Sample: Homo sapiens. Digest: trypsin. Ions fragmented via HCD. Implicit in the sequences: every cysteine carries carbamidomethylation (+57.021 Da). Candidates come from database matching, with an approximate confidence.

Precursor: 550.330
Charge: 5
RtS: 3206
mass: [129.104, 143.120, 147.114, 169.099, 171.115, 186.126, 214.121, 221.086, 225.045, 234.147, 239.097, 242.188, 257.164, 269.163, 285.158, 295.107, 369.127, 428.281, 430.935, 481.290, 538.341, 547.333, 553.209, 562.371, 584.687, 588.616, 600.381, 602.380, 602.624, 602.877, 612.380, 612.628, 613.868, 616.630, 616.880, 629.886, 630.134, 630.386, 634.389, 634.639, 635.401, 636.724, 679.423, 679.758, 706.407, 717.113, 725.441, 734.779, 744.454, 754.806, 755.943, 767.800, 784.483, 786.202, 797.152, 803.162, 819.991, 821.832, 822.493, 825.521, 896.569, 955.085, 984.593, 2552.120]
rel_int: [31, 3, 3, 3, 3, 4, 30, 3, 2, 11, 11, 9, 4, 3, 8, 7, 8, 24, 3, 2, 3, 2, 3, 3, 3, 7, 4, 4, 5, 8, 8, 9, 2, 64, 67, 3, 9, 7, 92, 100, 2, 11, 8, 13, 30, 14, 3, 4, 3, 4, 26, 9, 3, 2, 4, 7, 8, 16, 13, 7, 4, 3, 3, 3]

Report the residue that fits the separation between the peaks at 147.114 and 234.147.
The residue mass of serine (S) is 87.032, which matches the gap of 87.033.

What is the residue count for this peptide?
28 amino acid residues.

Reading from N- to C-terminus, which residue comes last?
K, that is, lysine.

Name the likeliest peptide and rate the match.
1. GGVAGGSILKGVLKVGQEIEVRPGIVSK (99%)

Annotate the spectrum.
147.114: y1 | 234.147: y2 | 600.381: y6 | 428.281: y8(2+) | 984.593: y9 | 613.868: y11(2+) | 706.407: y13(2+) | 755.943: y14(2+) | 819.991: y15(2+) | 584.687: y16(3+) | 636.724: y18(3+) | 679.423: y19(3+) | 717.113: y20(3+) | 754.806: y21(3+) | 821.832: y24(3+) | 214.121: b3 | 285.158: b4 | 129.104: y1-H2O | 822.493: b10-H2O | 186.126: a3 | 257.164: a4 | 679.758: y19(3+) isotope

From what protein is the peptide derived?
Eukaryotic translation initiation factor 2 subunit 3 (EIF2S3, P41091), residues 276 to 303.

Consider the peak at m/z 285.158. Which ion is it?
Ion: b4. m/z: 285.158. Corresponds to the first 4 residues (GGVA), charge 1+.

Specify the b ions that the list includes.
b3 and b4.

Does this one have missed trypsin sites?
Number missed: 2, directly after K10 and K14.